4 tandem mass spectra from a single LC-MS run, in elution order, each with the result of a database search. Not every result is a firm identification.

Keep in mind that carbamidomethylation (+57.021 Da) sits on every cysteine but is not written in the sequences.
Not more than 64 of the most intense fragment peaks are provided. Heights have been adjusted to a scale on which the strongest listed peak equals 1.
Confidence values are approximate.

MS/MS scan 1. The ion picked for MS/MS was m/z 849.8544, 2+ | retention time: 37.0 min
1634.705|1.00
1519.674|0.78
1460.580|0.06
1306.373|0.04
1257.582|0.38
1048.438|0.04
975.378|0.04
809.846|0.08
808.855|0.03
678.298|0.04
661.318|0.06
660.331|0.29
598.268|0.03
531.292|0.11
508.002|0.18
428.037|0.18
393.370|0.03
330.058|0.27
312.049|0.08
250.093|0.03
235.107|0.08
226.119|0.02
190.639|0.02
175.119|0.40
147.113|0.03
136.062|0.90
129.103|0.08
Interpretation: none found

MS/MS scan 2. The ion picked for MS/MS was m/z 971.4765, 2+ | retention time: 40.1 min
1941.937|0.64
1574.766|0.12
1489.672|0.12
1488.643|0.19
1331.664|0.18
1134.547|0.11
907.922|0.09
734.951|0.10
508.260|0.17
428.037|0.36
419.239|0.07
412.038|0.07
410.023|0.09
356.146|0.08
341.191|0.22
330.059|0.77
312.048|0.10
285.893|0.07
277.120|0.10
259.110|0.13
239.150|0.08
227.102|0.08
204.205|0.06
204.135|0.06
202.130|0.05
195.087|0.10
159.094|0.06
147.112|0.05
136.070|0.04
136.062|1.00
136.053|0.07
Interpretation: VRHDVFESYPEELHGK
Posterior probability: 0.90
Identified fragments: 1941.937 -> prec, 341.191 -> y(3), 508.260 -> b(4), 239.150 -> b(2)-NH3, 204.135 -> y(2), 147.112 -> y(1)

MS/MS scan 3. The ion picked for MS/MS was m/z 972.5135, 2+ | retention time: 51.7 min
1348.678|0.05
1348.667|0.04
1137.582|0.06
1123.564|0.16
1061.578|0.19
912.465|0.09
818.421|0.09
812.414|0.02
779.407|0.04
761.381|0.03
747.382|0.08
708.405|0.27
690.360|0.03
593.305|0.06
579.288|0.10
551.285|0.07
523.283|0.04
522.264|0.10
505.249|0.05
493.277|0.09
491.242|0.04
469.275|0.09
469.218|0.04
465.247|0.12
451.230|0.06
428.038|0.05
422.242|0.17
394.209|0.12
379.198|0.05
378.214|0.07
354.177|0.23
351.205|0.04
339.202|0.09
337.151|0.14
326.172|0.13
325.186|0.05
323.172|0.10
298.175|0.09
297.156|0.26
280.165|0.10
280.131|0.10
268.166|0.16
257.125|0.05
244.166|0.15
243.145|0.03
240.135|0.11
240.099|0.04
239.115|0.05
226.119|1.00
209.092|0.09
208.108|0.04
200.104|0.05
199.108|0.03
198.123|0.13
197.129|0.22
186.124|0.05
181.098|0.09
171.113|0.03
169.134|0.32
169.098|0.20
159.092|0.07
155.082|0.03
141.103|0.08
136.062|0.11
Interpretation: LPDAPTIVSEGRAFSVER
Posterior probability: 0.45
Identified fragments: 708.405 -> b(7), 326.172 -> b(3), 298.175 -> a(3), 1137.582 -> y(10), 379.198 -> b(4)-H2O, 690.360 -> y(6)-H2O, 812.414 -> b(16)-NH3++

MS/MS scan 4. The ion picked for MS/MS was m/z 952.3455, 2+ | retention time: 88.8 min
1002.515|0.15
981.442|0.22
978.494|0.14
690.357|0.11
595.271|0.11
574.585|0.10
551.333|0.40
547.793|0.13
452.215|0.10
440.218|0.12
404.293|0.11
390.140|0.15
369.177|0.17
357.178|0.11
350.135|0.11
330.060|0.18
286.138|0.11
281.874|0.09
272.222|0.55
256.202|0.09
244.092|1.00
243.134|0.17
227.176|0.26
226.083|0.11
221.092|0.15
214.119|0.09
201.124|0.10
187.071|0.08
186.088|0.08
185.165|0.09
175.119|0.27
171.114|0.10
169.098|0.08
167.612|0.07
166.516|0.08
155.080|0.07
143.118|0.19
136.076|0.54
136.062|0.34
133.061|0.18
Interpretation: unknown

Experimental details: Protein cleavage by trypsin.